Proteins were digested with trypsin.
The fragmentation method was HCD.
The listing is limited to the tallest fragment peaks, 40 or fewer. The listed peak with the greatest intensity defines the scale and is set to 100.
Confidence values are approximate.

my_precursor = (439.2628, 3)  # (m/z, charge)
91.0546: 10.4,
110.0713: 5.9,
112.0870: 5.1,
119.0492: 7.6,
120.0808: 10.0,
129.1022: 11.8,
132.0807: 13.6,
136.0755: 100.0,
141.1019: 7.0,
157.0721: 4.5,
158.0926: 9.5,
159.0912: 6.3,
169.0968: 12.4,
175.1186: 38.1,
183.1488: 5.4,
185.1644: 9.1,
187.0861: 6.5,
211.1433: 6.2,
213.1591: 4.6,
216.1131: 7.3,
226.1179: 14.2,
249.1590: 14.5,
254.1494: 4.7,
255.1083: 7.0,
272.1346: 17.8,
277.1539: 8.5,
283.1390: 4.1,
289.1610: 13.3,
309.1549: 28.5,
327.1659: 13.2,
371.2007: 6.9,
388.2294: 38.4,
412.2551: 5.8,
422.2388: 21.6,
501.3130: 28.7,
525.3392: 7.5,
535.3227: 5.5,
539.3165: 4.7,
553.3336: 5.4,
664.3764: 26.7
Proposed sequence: LPAGTIVYLVNR
Estimated confidence: very strong, 99%
Modified residues: none | Molecular formula: C61H102N16O16 | Calculated monoisotopic mass: 1314.7660 Da | Cleavages seen: 7 of 11 | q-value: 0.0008 | Residues the ladder does not order: L1-P2, A3-I6
Labelled peaks:
| m/z | ion |
|---|---|
| 175.1186 | y1 |
| 289.1610 | y2 |
| 388.2294 | y3 |
| 501.3130 | y4 |
| 664.3764 | y5 |
| 211.1433 | b2 |
| 553.3336 | b6 |
| 158.0926 | y1-NH3 |
| 272.1346 | y2-NH3 |
| 371.2007 | y3-NH3 |
| 422.2388 | b5-H2O |
| 535.3227 | b6-H2O |
| 183.1488 | a2 |
| 525.3392 | a6 |
| 141.1019 | int PA-CO |
| 169.0968 | int PA |
| 185.1644 | int IV-CO |
| 213.1591 | int IV |
| 226.1179 | int PAG |
| 249.1590 | int YL-CO |
| 277.1539 | int YL |
| 327.1659 | int PAGT |
| 539.3165 | int PAGTIV |
| 112.0870 | R-NH3 immonium |
| 136.0755 | Y immonium |